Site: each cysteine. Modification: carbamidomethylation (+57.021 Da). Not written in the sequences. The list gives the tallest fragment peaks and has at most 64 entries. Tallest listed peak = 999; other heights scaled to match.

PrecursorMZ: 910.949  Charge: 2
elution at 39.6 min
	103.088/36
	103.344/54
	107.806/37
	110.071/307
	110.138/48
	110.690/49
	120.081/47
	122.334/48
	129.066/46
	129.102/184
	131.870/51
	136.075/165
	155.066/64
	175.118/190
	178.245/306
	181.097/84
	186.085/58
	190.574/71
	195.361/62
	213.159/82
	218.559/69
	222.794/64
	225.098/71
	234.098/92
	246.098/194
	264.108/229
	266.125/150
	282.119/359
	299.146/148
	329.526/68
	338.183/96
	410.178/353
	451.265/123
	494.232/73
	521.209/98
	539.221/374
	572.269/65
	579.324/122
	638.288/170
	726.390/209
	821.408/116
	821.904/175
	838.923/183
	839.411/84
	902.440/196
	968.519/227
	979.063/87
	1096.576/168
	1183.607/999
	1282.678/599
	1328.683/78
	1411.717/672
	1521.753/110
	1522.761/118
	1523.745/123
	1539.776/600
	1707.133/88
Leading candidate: GSHQEVSQELFQLYR
Confidence in the match: very strong
PTMs: none | Formula: C80H121N23O26 | Monoisotopic mass: 1819.8853 Da | Intensity explained: 72% | Bonds covered: 12 of 14 | Precursor neutral mass: 1819.883 Da | Specificity: one end was not made by the enzyme | Order not fixed by the main ion series: G1-S2, E9-L10
Fragment annotation: {"imm. H": 110.071, "imm. F": 120.081, "imm. Y": 136.075, "y1+": 175.118, "SH internal": 225.098, "b3-H2O+": 264.108, "HQ internal": 266.125, "b3+": 282.119, "y2+": 338.183, "b4+": 410.178, "y3+": 451.265, "HQEV internal": 494.232, "b5-H2O+": 521.209, "b5+": 539.221, "y4+": 579.324, "b6+": 638.288, "y5+": 726.390, "y13++": 838.923, "precursor-NH3++": 902.440, "y7+": 968.519, "y8+": 1096.576, "y9+": 1183.607, "y10+": 1282.678, "y11+": 1411.717, "y12-H2O+": 1521.753, "y12-NH3+": 1522.761, "y12+": 1539.776}

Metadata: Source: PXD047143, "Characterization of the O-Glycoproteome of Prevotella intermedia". The sample is from Prevotella intermedia ATCC 25611 = DSM 20706. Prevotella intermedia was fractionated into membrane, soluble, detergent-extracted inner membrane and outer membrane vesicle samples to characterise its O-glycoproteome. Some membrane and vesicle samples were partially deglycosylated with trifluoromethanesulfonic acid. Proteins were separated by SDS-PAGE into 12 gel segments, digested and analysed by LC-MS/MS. Conditions of this sample: strain: ATCC 25611. The peptides result from digestion with trypsin. Spectrometer: Orbitrap Fusion Lumos.